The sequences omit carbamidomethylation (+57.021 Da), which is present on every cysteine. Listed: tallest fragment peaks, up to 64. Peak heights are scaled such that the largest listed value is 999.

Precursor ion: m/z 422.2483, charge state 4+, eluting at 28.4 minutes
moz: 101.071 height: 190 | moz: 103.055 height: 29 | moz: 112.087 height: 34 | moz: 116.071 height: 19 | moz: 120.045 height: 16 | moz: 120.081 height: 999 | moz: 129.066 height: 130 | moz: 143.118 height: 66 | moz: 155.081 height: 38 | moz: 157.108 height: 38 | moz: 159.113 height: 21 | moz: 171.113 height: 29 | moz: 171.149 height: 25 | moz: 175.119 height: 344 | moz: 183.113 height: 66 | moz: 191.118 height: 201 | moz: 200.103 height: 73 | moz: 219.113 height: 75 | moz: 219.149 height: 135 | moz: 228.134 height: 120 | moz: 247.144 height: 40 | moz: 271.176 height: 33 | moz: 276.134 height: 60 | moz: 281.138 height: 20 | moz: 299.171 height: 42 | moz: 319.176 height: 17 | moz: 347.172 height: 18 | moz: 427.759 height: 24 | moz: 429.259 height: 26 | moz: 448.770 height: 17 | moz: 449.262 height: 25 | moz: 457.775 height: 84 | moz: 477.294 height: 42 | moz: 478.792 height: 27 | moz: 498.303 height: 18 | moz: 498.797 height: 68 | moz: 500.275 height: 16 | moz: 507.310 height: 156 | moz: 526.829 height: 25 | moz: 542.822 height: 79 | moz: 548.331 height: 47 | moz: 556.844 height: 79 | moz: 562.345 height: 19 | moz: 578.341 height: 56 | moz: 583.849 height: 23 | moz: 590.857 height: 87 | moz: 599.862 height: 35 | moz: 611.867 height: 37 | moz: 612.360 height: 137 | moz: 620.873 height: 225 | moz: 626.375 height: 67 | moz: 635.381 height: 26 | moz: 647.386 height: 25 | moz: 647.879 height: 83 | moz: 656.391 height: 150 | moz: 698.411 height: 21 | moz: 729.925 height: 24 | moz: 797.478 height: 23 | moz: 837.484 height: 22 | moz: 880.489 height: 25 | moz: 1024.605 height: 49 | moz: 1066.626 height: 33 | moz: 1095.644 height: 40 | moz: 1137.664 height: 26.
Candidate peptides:
1. GAVFAGAVVAAVRWRR | high, 99%
Formula: C77H124N26O17
Mass error: +0.2 ppm
Explained intensity: 77%
Observed mass: 1684.964 Da
Residues whose order the peaks leave open: G1-A2, G6-A7, A10-R15
Fragment ions:
moz: 101.071 height: 190 ann: a2 | moz: 103.055 height: 29 ann: n/a | moz: 112.087 height: 34 ann: Imm-R-NH3 | moz: 116.071 height: 19 ann: n/a | moz: 120.045 height: 16 ann: n/a | moz: 120.081 height: 999 ann: Imm-F | moz: 129.066 height: 130 ann: b2 | moz: 143.118 height: 66 ann: internal AV-CO | moz: 155.081 height: 38 ann: n/a | moz: 157.108 height: 38 ann: y1-H2O | moz: 159.113 height: 21 ann: n/a | moz: 171.113 height: 29 ann: internal AV | moz: 171.149 height: 25 ann: n/a | moz: 175.119 height: 344 ann: y1 | moz: 183.113 height: 66 ann: n/a | moz: 191.118 height: 201 ann: internal FA-CO | moz: 200.103 height: 73 ann: internal AGA | moz: 219.113 height: 75 ann: internal FA | moz: 219.149 height: 135 ann: internal VF-CO | moz: 228.134 height: 120 ann: b3 | moz: 247.144 height: 40 ann: internal VF | moz: 271.176 height: 33 ann: n/a | moz: 276.134 height: 60 ann: internal FAG | moz: 281.138 height: 20 ann: n/a | moz: 299.171 height: 42 ann: internal AGAV | moz: 319.176 height: 17 ann: n/a | moz: 347.172 height: 18 ann: internal FAGA | moz: 427.759 height: 24 ann: n/a | moz: 429.259 height: 26 ann: n/a | moz: 448.770 height: 17 ann: n/a | moz: 449.262 height: 25 ann: y7-NH3²⁺ | moz: 457.775 height: 84 ann: y7²⁺ | moz: 477.294 height: 42 ann: n/a | moz: 478.792 height: 27 ann: n/a | moz: 498.303 height: 18 ann: n/a | moz: 498.797 height: 68 ann: y8-NH3²⁺ | moz: 500.275 height: 16 ann: y3-NH3 | moz: 507.310 height: 156 ann: y8²⁺ | moz: 526.829 height: 25 ann: n/a | moz: 542.822 height: 79 ann: n/a | moz: 548.331 height: 47 ann: y9-NH3²⁺ | moz: 556.844 height: 79 ann: y9²⁺ | moz: 562.345 height: 19 ann: n/a | moz: 578.341 height: 56 ann: n/a | moz: 583.849 height: 23 ann: y10-NH3²⁺ | moz: 590.857 height: 87 ann: n/a | moz: 599.862 height: 35 ann: n/a | moz: 611.867 height: 37 ann: n/a | moz: 612.360 height: 137 ann: y11-NH3²⁺ | moz: 620.873 height: 225 ann: y11²⁺ | moz: 626.375 height: 67 ann: n/a | moz: 635.381 height: 26 ann: n/a | moz: 647.386 height: 25 ann: n/a | moz: 647.879 height: 83 ann: y12-NH3²⁺ | moz: 656.391 height: 150 ann: y12²⁺ | moz: 698.411 height: 21 ann: n/a | moz: 729.925 height: 24 ann: y13²⁺ | moz: 797.478 height: 23 ann: n/a | moz: 837.484 height: 22 ann: n/a | moz: 880.489 height: 25 ann: n/a | moz: 1024.605 height: 49 ann: n/a | moz: 1066.626 height: 33 ann: n/a | moz: 1095.644 height: 40 ann: y9-NH3 | moz: 1137.664 height: 26 ann: n/a.

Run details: Sample species: Homo sapiens. The technique used to fragment the peptides was HCD.